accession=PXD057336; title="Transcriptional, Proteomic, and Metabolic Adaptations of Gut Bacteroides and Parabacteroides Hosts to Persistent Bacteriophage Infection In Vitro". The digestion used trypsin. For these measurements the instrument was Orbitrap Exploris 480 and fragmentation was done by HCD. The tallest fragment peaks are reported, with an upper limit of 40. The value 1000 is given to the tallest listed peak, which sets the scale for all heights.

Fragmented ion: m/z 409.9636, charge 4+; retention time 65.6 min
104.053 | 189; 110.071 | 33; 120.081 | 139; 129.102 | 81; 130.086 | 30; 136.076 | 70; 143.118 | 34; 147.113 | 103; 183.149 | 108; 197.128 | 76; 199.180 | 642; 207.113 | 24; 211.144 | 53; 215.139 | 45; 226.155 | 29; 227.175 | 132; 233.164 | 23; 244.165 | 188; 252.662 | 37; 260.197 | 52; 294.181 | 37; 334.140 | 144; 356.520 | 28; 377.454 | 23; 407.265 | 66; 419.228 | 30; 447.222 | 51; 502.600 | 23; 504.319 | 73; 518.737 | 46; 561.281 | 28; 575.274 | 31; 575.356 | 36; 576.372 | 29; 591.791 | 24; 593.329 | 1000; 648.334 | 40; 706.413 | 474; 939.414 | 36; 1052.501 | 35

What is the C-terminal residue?
Lysine (K).

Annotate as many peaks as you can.
104.053 is imm M, 110.071 is imm H, 129.102 is y1-H2O, 130.086 is y1-NH3, 136.076 is imm Y, 147.113 is y1, 226.155 is y2-H2O, 244.165 is y2, 356.520 is y8^3, 502.600 is y12^3, 591.791 is y9^2, 648.334 is y10^2

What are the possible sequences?
MPIIDYHC[Carbamidomethyl]HLIPK, probability 99%

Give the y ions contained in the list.
y1, y2, y8, y9, y10 and y12.

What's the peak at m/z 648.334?
m/z 648.334 is identified as y10^2, representing the last 10 residues (IDYHCHLIPK), charge 2+.

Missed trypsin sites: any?
None.

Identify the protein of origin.
Uronate isomerase (uxaC_2, A0A6N2TV69, Bacteroides intestinalis), residues 27 to 39 (shared; other genes: 1).